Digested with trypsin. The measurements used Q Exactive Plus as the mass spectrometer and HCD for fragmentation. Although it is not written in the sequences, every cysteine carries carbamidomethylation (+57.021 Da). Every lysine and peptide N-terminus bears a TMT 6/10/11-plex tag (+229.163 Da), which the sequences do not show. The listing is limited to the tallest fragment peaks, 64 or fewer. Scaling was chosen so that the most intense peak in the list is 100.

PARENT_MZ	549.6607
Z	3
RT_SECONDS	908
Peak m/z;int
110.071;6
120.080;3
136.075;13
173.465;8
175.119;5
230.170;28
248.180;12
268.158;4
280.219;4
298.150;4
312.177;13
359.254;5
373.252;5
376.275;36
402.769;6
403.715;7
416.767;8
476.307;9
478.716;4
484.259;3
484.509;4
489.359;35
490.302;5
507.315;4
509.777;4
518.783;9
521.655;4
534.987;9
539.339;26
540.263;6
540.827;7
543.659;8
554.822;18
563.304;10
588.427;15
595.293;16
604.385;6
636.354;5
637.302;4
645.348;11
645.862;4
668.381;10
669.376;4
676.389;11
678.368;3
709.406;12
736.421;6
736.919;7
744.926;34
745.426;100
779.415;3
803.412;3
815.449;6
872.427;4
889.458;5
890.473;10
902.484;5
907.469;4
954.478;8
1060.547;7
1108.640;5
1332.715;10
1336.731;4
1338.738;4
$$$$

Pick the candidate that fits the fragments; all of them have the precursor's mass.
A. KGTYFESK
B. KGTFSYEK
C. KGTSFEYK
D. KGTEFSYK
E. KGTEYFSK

The answer is C. Count the b and y ions that match: 5 for A, 7 for B, 12 for C, 8 for D and 5 for E.

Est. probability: 0.99
Interpreted peaks:
mz,ion
120.080,imm F
136.075,imm Y
230.170,cleaved tag
373.252,b3++
376.275,y1
416.767,b4++
490.302,b5++
539.339,y2
543.659,precursor-H2O+++
554.822,b6++
636.354,b7++
668.381,y3
815.449,y4
902.484,y5
1060.547,y7
1108.640,b6